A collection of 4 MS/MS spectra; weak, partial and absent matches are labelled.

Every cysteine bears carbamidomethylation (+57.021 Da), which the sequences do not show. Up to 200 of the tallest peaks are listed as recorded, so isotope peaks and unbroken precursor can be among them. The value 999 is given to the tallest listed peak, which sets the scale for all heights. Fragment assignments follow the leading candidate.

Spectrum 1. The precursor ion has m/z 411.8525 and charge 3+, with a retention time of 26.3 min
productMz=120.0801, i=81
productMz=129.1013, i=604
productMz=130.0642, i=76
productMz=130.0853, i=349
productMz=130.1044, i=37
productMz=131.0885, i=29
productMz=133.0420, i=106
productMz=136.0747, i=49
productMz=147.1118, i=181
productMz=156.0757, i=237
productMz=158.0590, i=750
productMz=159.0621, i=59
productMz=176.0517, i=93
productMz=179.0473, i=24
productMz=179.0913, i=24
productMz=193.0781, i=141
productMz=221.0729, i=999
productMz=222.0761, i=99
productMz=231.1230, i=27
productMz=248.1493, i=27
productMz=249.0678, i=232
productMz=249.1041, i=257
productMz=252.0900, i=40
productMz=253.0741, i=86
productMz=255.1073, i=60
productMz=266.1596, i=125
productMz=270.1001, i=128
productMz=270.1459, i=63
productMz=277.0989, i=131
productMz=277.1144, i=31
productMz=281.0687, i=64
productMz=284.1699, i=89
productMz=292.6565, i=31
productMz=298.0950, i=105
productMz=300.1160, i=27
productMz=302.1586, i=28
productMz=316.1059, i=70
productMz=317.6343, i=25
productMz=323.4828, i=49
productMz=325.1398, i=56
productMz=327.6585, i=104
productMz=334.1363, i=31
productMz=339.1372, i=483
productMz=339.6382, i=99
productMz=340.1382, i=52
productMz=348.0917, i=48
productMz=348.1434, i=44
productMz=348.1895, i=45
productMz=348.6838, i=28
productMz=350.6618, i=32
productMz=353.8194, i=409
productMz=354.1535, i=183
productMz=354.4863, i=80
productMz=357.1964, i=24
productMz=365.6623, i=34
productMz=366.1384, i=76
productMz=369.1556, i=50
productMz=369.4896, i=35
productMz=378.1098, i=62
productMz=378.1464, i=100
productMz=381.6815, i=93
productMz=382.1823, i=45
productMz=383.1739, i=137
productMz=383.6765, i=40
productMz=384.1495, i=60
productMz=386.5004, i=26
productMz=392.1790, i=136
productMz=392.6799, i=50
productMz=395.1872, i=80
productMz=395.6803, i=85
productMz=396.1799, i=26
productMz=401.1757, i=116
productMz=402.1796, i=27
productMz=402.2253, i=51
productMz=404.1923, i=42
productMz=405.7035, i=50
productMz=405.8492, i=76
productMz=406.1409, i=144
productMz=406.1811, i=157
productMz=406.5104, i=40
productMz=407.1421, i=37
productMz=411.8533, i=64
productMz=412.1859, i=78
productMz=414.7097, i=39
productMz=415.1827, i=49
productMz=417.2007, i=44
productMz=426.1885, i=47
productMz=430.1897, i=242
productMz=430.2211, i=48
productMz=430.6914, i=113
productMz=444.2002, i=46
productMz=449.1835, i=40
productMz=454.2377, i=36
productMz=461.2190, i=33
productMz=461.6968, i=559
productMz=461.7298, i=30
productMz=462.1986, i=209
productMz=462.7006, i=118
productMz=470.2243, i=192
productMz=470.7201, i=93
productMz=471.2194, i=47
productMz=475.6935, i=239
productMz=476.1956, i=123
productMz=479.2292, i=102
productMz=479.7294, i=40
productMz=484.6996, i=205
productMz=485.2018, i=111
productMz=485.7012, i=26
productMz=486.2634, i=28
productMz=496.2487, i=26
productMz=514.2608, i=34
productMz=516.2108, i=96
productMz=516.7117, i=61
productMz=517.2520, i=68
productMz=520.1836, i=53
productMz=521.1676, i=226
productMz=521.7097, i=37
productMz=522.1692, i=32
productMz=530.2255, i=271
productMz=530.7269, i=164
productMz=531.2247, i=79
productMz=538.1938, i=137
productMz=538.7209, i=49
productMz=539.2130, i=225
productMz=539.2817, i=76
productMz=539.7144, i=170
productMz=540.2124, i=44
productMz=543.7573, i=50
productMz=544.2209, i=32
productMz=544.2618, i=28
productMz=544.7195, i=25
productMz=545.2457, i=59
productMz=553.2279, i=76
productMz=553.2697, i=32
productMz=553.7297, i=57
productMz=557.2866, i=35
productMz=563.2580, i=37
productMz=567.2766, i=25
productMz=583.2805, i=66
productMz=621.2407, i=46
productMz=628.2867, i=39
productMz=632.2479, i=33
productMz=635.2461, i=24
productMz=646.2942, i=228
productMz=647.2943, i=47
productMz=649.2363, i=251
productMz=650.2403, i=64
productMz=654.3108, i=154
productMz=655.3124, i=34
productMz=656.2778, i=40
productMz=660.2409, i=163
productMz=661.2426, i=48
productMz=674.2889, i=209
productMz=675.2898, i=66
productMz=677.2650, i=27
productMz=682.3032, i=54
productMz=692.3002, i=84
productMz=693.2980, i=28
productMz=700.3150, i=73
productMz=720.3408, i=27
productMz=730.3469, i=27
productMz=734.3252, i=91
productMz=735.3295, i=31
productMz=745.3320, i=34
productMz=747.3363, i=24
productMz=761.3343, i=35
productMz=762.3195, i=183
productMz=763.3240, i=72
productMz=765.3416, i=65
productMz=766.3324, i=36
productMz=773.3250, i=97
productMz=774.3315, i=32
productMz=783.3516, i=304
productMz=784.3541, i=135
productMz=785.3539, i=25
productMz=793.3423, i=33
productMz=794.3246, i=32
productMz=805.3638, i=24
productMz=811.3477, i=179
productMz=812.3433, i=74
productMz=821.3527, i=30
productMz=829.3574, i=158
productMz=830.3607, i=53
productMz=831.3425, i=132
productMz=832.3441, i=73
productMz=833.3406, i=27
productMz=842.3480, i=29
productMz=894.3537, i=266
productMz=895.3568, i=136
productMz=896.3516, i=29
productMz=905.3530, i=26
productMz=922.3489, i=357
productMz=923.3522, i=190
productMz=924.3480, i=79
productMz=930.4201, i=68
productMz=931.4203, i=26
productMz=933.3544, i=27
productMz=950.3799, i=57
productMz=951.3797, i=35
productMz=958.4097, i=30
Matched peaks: -
Rank 1: unknown
Observed mass: 1232.536 Da

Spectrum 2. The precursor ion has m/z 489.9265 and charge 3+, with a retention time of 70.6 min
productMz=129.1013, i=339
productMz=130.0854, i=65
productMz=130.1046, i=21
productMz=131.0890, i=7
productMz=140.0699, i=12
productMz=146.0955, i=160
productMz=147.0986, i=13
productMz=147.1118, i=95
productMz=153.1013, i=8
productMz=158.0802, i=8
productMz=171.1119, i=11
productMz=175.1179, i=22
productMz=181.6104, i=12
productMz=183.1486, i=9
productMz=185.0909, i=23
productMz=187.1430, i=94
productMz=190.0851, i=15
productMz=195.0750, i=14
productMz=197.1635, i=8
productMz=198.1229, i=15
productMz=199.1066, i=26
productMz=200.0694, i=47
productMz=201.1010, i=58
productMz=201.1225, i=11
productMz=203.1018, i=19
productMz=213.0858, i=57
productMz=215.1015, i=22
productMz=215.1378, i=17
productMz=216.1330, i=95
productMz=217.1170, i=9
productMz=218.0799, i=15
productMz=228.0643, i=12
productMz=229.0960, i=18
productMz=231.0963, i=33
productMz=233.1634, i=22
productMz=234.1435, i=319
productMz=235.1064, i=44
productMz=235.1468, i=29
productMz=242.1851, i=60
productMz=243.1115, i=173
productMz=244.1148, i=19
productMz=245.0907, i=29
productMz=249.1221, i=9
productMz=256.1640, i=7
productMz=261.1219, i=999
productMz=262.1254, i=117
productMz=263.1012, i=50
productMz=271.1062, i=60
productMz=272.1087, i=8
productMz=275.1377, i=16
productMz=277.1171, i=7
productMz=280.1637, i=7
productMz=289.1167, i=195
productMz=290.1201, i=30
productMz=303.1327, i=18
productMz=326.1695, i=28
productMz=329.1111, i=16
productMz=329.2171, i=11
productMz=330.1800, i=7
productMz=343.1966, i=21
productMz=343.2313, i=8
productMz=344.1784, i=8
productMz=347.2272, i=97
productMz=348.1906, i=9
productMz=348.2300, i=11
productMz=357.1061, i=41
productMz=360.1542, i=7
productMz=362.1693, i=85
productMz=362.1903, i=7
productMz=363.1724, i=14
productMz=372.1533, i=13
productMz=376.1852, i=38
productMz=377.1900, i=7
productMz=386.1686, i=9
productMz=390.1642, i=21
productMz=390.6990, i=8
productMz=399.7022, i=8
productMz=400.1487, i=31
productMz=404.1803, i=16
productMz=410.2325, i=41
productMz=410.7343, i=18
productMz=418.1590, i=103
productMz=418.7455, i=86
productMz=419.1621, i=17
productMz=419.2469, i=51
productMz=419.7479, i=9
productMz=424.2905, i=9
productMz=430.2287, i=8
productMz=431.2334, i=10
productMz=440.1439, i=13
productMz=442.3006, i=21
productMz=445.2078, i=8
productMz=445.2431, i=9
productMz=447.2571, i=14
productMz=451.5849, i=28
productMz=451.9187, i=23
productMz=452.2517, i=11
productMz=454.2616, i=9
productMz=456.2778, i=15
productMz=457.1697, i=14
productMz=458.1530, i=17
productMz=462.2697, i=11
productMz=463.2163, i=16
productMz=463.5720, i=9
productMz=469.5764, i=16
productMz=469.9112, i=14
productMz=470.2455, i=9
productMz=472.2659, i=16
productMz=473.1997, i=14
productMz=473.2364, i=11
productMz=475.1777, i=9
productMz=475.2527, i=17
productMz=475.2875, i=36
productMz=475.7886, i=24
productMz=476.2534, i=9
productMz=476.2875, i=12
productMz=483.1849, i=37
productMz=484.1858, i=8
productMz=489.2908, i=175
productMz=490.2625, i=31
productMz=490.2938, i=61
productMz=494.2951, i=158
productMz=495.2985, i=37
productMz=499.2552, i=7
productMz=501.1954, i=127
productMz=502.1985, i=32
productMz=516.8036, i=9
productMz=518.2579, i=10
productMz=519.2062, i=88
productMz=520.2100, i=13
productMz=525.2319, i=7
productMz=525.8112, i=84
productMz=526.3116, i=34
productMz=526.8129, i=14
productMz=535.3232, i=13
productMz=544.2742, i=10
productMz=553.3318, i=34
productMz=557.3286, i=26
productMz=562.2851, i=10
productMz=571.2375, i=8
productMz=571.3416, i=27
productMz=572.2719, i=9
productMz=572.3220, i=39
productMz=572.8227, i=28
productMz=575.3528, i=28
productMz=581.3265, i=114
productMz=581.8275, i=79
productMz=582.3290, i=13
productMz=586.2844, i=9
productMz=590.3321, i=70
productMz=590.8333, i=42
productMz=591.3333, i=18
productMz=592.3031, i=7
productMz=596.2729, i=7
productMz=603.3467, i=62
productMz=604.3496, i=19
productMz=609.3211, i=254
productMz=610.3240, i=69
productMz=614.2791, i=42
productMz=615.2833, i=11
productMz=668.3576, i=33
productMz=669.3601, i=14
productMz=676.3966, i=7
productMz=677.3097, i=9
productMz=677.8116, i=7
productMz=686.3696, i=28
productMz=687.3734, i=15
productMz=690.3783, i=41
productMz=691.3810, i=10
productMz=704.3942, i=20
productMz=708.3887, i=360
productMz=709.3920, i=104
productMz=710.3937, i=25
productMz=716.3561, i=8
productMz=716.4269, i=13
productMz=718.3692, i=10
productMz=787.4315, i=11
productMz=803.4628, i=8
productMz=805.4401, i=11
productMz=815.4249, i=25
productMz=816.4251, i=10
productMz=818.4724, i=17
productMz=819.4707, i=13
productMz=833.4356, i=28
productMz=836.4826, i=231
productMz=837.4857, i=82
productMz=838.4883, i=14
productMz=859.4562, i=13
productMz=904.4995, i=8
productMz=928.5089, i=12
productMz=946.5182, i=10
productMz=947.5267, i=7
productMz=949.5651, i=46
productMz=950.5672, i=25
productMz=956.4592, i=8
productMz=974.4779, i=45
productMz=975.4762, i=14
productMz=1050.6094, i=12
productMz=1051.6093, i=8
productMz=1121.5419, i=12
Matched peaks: 147.1118 y_1 +K, 234.1435 y_2 +S, 347.2272 y_3 +L, 494.2951 y_4 +F, 609.3211 y_5 +D, 708.3887 y_6 +V, 836.4826 y_7 +K, 418.7455 y_7++, 949.5651 y_8 +L, 475.2875 y_8++, 1050.6094 y_9 +T, 525.8112 y_9++, 590.3321 y_10++ +E, 289.1167 b_2 +(+26)-DF, 418.1590 b_3 +E, 519.2062 b_4 +T, 859.4562 b_7 +LKV, 430.2287 b_7++, 974.4779 b_8 +D, 1121.5419 b_9 +F, 129.1013 y_1-H2O, 130.0854 y_1-NH3, 216.1330 y_2-H2O, 217.1170 y_2-NH3, 329.2171 y_3-H2O, 476.2875 y_4-H2O, 690.3783 y_6-H2O, 818.4724 y_7-H2O, 410.2325 y_7-NH3++, 516.8036 y_9-H2O++, 581.3265 y_10-H2O++, 271.1062 b_2-H2O, 400.1487 b_3-H2O, 501.1954 b_4-H2O, 614.2791 b_5-H2O, 956.4592 b_8-H2O, 261.1219 a_2, 390.1642 a_3, 187.1430 TL-CO internal, 201.1225 LS internal, 203.1018 ET-CO internal, 213.0858 ET-H2O internal, 215.1015 VD internal, 215.1378 TL internal, 231.0963 ET internal, 235.1064 DF-CO internal, 242.1851 LK internal, 249.1221 FE-CO internal, 263.1012 DF internal, 277.1171 FE internal, 326.1695 ETL-H2O internal, 330.1800 FLS-H2O internal, 343.1966 KVD internal, 343.2313 TLK internal, 344.1784 ETL internal, 348.1906 FLS internal, 362.1693 VDF internal, 376.1852 DFL internal, 442.3006 TLKV internal, 456.2778 LKVD internal, 463.2163 DFLS internal, 475.2527 VDFL internal, 490.2625 KVDF internal, 130.1046 y_1-H2O M+1, 131.0890 y_1-NH3 M+1, 235.1468 y_2 M+1, 262.1254 a_2 M+1, 272.1087 b_2-H2O M+1, 290.1201 b_2 M+1, 348.2300 y_3 M+1, 363.1724 VDF internal M+1, 377.1900 DFL internal M+1, 410.7343 y_7-NH3++ M+1, 419.1621 b_3 M+1, 419.2469 y_7++ M+1, 419.7479 y_7++ M+2, 475.7886 y_8++ M+1, 476.2534 VDFL internal M+1, 495.2985 y_4 M+1, 502.1985 b_4-H2O M+1, 520.2100 b_4 M+1, 526.3116 y_9++ M+1, 526.8129 y_9++ M+2, 581.8275 y_10-H2O++ M+1, 582.3290 y_10-H2O++ M+2, 590.8333 y_10++ M+1, 591.3333 y_10++ M+2, 610.3240 y_5 M+1, 615.2833 b_5-H2O M+1, 691.3810 y_6-H2O M+1, 709.3920 y_6 M+1, 710.3937 y_6 M+2, 819.4707 y_7-H2O M+1, 837.4857 y_7 M+1, 838.4883 y_7 M+2, 950.5672 y_8 M+1, 975.4762 b_8 M+1, 1051.6093 y_9 M+1
Rank 1: (+26)-DFETLKVDFLSK (confidence 85%)
Modifications: an acetaldehyde adduct on the N-terminus | From protein: Glutathione S-transferase class-mu 26 kDa isozyme (P08515) | Residues: 114-125 | Observed mass: 1466.758 Da | Residues whose order the peaks leave open: D1-F2

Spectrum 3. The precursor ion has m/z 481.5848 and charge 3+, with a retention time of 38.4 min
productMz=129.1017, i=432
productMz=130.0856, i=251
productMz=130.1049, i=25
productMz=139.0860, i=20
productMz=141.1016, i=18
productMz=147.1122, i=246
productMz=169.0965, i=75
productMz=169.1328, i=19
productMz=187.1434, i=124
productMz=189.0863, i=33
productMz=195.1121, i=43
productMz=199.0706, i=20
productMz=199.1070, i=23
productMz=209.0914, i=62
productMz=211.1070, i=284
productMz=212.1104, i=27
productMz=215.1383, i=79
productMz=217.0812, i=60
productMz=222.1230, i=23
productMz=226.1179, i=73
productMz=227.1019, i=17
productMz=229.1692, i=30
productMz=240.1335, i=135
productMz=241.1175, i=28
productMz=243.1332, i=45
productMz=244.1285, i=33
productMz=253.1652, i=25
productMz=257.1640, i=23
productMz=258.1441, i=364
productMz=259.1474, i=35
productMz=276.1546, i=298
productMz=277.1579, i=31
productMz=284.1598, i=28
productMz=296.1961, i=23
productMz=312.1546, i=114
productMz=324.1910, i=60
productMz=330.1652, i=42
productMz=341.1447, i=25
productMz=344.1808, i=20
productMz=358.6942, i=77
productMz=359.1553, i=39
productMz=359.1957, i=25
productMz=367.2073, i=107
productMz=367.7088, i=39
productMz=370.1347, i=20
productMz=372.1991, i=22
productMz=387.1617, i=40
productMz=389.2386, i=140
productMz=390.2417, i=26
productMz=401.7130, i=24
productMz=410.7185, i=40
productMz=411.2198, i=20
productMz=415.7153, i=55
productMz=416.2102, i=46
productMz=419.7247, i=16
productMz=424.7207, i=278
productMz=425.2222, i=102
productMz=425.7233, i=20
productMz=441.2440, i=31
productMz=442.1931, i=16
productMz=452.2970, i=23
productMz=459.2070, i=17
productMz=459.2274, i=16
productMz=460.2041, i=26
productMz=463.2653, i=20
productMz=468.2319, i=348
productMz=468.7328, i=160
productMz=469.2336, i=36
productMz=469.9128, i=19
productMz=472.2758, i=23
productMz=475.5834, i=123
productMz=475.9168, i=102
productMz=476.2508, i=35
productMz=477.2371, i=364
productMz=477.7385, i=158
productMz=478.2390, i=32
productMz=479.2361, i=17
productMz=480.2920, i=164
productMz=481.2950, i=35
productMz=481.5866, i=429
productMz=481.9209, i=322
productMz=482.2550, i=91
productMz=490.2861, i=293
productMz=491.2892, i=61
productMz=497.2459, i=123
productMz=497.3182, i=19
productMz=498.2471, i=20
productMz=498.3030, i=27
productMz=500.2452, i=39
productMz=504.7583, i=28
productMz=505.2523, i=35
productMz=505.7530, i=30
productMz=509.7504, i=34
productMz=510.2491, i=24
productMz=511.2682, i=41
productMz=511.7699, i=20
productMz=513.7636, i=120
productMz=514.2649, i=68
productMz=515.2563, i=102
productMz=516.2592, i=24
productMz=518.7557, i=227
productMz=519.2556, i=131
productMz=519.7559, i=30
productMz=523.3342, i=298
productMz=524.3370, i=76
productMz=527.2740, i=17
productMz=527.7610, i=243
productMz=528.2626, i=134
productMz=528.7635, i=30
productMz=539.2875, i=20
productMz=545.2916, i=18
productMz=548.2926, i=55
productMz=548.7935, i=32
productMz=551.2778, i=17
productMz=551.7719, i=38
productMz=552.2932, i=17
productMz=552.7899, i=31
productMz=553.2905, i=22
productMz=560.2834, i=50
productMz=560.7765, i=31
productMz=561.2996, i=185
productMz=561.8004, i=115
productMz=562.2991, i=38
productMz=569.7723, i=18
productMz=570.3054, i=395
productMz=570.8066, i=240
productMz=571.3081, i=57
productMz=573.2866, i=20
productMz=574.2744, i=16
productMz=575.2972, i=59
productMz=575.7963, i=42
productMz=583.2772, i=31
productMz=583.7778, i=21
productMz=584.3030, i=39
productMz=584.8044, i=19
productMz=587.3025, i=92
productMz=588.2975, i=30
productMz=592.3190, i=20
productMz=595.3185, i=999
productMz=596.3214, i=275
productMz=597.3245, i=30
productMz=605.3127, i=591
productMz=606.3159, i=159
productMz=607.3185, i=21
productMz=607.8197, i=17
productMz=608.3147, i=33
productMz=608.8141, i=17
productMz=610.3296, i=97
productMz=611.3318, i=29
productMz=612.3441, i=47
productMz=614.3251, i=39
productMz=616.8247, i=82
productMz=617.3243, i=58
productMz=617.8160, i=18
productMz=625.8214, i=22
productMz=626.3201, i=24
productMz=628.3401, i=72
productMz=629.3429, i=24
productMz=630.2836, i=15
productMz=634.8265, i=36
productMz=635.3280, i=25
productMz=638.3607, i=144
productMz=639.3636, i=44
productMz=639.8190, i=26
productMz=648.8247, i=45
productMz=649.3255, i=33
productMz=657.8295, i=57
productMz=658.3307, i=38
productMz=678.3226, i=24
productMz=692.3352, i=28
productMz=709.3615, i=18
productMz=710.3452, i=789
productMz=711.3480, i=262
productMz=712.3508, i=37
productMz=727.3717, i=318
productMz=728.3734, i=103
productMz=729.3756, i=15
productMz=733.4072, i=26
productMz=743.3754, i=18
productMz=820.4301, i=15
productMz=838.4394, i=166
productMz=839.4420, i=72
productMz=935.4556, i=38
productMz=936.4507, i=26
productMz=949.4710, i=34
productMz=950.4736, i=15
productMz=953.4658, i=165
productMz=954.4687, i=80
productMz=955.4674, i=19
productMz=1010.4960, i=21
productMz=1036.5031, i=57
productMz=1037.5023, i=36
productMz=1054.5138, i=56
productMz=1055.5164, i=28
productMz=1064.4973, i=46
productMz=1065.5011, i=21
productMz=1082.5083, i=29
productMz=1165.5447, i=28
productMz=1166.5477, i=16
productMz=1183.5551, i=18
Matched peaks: 147.1122 y_1 +K, 276.1546 y_2 +E, 389.2386 y_3 +I, 490.2861 y_4 +T, 605.3127 y_5 +D, 733.4072 y_6 +K, 367.2073 y_6++, 424.7207 y_7++ +D, 560.2834 y_9++ +RD, 616.8247 y_10++ +L, 211.1070 b_2 +LD(-h2o), 324.1910 b_3 +L, 595.3185 b_5 +RD, 710.3452 b_6 +D, 838.4394 b_7 +K, 419.7247 b_7++, 953.4658 b_8 +D, 477.2371 b_8++, 1054.5138 b_9 +T, 527.7610 b_9++, 584.3030 b_10++ +I, 648.8247 b_11++ +E, 129.1017 y_1-H2O, 130.0856 y_1-NH3, 258.1441 y_2-H2O, 472.2758 y_4-H2O, 587.3025 y_5-H2O, 358.6942 y_6-NH3++, 415.7153 y_7-H2O++, 416.2102 y_7-NH3++, 551.2778 y_9-H2O++, 551.7719 y_9-NH3++, 608.3147 y_10-NH3++, 463.2653 b_4-NH3, 692.3352 b_6-H2O, 820.4301 b_7-H2O, 410.7185 b_7-H2O++, 935.4556 b_8-H2O, 468.2319 b_8-H2O++, 1036.5031 b_9-H2O, 518.7557 b_9-H2O++, 575.2972 b_10-H2O++, 639.8190 b_11-H2O++, 296.1961 a_3, 475.5834 parent-H2O+++, 481.5866 parent+++, 187.1434 TI-CO internal, 189.0863 DT-CO internal, 199.0706 DT-H2O internal, 215.1383 TI internal, 217.0812 DT internal, 243.1332 IE internal, 244.1285 DK internal, 312.1546 DTI-H2O internal, 330.1652 DTI internal, 344.1808 TIE internal, 359.1553 DDK internal, 387.1617 RDD internal, 459.2070 DTIE internal, 460.2041 DKDT internal, 500.2452 LRDD internal, 515.2563 RDDK internal, 130.1049 y_1-H2O M+1, 212.1104 b_2 M+1, 259.1474 y_2-H2O M+1, 277.1579 y_2 M+1, 359.1957 y_6-NH3++ M+1, 367.7088 y_6++ M+1, 390.2417 y_3 M+1, 411.2198 b_7-H2O++ M+1, 425.2222 y_7++ M+1, 425.7233 y_7++ M+2, 468.7328 b_8-H2O++ M+1, 469.2336 b_8-H2O++ M+2, 475.9168 parent-H2O+++ M+1, 476.2508 parent-H2O+++ M+2, 477.7385 b_8++ M+1, 478.2390 b_8++ M+2, 481.9209 parent+++ M+1, 482.2550 parent+++ M+2, 491.2892 y_4 M+1, 516.2592 RDDK internal M+1, 519.2556 b_9-H2O++ M+1, 519.7559 b_9-H2O++ M+2, 528.2626 b_9++ M+1, 528.7635 b_9++ M+2, 575.7963 b_10-H2O++ M+1, 584.8044 b_10++ M+1, 596.3214 b_5 M+1, 597.3245 b_5 M+2, 606.3159 y_5 M+1, 607.3185 y_5 M+2, 608.8141 y_10-NH3++ M+1, 617.3243 y_10++ M+1, 649.3255 b_11++ M+1, 711.3480 b_6 M+1, 712.3508 b_6 M+2, 839.4420 b_7 M+1, 936.4507 b_8-H2O M+1, 954.4687 b_8 M+1, 955.4674 b_8 M+2, 1037.5023 b_9-H2O M+1, 1055.5164 b_9 M+1
Rank 1: LD(-h2o)LRDDKDTIEK (confidence 85%)
Modifications: dehydration on D2 | Molecular formula: C61H103N17O23 | Observed mass: 1441.733 Da | Residues whose order the peaks leave open: L1-D2, R4-D5

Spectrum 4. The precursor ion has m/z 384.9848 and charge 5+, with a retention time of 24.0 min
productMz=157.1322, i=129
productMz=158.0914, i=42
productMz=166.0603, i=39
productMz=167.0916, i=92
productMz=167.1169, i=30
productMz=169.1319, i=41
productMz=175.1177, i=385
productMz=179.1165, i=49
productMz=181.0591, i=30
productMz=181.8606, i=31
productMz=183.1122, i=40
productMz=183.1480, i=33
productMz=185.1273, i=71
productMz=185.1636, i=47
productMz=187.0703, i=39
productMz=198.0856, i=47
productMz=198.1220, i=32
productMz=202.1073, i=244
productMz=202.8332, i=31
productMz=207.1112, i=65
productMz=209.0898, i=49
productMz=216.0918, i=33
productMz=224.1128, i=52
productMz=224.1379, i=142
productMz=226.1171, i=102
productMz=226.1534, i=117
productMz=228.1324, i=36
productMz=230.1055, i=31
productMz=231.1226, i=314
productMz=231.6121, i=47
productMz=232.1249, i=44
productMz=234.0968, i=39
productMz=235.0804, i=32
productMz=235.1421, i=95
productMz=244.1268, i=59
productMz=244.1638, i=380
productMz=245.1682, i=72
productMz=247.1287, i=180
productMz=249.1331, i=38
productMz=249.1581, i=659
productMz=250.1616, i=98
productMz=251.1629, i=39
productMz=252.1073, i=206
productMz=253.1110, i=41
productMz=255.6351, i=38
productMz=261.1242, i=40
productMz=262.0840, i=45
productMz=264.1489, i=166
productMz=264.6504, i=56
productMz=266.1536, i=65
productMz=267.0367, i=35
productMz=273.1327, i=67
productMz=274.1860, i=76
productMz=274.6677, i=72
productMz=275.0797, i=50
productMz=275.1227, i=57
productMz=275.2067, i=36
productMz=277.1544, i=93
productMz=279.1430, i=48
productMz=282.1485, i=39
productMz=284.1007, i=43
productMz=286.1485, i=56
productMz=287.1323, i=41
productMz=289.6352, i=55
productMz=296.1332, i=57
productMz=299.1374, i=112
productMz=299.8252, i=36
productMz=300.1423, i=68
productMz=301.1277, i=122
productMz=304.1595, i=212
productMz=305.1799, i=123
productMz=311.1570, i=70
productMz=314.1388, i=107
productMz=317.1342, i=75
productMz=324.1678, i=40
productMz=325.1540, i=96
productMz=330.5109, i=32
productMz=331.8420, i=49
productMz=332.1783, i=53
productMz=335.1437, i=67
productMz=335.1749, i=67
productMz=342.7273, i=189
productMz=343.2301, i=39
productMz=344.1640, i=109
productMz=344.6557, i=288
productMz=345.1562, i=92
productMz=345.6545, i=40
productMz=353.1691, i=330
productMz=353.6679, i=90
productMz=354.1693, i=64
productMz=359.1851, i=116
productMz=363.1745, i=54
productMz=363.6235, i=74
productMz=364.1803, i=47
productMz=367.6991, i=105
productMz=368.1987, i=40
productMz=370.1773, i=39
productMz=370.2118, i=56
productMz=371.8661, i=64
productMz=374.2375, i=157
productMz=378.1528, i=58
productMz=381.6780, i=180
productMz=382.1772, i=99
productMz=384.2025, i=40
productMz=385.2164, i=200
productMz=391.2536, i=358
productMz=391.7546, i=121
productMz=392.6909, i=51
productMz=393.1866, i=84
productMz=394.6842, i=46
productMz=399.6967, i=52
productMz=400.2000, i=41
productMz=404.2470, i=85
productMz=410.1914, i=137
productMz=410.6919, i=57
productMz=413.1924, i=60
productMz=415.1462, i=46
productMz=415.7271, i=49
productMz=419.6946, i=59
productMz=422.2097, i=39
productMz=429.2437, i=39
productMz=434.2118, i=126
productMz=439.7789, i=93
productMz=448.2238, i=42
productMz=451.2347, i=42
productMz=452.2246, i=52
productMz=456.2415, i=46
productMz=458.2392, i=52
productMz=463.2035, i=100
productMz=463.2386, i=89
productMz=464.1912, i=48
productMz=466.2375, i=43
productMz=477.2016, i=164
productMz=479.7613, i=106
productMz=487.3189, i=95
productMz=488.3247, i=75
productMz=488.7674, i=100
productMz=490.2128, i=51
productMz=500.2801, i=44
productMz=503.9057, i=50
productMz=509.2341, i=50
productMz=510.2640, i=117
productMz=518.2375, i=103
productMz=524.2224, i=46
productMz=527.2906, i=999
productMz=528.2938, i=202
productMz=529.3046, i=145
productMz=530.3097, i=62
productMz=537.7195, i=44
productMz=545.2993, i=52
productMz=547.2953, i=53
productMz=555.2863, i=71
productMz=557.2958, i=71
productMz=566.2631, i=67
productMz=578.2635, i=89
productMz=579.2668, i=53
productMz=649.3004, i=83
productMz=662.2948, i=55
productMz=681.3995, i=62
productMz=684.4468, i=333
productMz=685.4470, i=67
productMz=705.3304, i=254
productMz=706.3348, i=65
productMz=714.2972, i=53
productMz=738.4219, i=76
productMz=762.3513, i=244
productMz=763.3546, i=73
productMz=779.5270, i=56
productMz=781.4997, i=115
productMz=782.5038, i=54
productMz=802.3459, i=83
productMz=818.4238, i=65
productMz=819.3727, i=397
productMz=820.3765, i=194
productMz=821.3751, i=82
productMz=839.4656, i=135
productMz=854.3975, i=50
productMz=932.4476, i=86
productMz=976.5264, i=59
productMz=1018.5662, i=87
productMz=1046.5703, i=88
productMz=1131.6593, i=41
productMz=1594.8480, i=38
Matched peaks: 175.1177 y_1 +R, 304.1595 y_2 +E, 545.2993 y_4 +P(ox)K, 705.3304 y_5 +C, 353.1691 y_5++, 762.3513 y_6 +G, 381.6780 y_6++, 819.3727 y_7 +G, 410.1914 y_7++, 932.4476 y_8 +L, 277.1544 b_2 +YI, 158.0914 y_1-NH3, 286.1485 y_2-H2O, 287.1323 y_2-NH3, 527.2906 y_4-H2O, 264.1489 y_4-H2O++, 344.1640 y_5-H2O++, 344.6557 y_5-NH3++, 802.3459 y_7-NH3, 413.1924 b_7-NH3++, 249.1581 a_2, 228.1324 LGG internal, 275.0797 GGC internal, 452.2246 ADKH internal, 250.1616 a_2 M+1, 251.1629 a_2 M+2, 264.6504 y_4-H2O++ M+1, 345.1562 y_5-NH3++ M+1, 345.6545 y_5-NH3++ M+2, 353.6679 y_5++ M+1, 354.1693 y_5++ M+2, 382.1772 y_6++ M+1, 410.6919 y_7++ M+1, 528.2938 y_4-H2O M+1, 706.3348 y_5 M+1, 763.3546 y_6 M+1, 820.3765 y_7 M+1, 821.3751 y_7 M+2
Rank 1: YIADKHNM(ox)LGGCP(ox)KER (confidence 70%)
Observed mass: 1919.888 Da

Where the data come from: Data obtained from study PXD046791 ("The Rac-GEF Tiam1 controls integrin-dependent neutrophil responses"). The sample analysed here came from Mus musculus. Sample details: material: neutrophils; treatment: fMLP; bait GST-Rac1-G15A; extract: GST-Rac1-G15A pull-down, high-pH reversed-phase fractions. Protease for the digest: trypsin. How were the spectra acquired? On Orbitrap Fusion Lumos, using HCD.